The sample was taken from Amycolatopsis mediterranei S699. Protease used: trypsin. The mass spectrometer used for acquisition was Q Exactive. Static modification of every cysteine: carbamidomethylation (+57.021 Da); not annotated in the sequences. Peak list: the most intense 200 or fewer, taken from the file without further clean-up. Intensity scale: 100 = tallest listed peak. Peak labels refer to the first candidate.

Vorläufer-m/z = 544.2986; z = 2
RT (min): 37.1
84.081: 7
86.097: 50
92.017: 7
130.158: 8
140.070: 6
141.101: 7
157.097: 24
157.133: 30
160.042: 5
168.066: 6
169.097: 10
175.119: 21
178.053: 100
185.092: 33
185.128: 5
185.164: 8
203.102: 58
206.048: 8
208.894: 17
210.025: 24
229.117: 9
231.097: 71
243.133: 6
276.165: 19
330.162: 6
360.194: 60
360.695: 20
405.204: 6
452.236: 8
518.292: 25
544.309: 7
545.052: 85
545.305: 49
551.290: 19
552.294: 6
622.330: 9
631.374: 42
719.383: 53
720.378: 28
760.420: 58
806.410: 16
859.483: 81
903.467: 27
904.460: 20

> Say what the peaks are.
- 86.10: Imm-L/I
- 157.13: a2
- 175.12: y1
- 185.13: b2
- 360.19: y7 2+
- 360.70: y7 2+ M+1
- 452.24: y9 2+
- 551.29: y5
- 552.29: y5 M+1
- 622.33: y6
- 719.38: y7
- 806.41: y8
- 903.47: y9

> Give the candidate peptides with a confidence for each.
ALPSPAFATGR
Est. probability: 99%
Likely interfering peptide: TEVELLETR, 2+, precursor 545.29. Ions: b2 231.10, y2 276.17, y4 518.29, y5 631.37, y6 760.42, y7 859.48